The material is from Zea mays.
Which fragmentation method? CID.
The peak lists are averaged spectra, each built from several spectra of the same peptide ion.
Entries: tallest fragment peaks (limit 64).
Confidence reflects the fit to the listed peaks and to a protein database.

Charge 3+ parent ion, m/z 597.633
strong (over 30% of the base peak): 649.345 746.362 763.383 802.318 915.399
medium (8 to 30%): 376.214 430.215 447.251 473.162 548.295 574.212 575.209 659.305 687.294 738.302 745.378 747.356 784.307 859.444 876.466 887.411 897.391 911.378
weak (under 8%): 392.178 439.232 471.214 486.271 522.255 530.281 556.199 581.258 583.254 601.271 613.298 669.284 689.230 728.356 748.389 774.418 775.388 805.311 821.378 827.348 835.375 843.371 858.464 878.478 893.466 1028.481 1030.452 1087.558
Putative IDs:
#1 PDMETLDLLNTTATQK (confidence 0.99)
Monoisotopic mass: 1789.8768 Da
Cleavages seen: 10 of 15
Stretches of unproven order: P1-E4, T14-K16
Peak labels: 763.38 y7 | 802.32 b7 | 649.35 y6 | 915.40 b8 | 746.36 y7-NH3 | 548.30 y5 | 447.25 y4 | 745.38 y7-H2O | 473.16 b4 | 859.44 y8-NH3 | 876.47 y8 | 784.31 b7-H2O | 747.36 y7-NH3 isotope | 687.29 b6 | 376.21 y3 | 897.39 b8-H2O | 574.21 b5 | 659.31 a6 | 887.41 a8 | 556.20 b5-H2O | 858.46 y8-H2O | 486.27 y9-H2O 2+ | 1028.48 b9 | 530.28 y5-H2O | 1087.56 y10-NH3 | 669.28 b6-H2O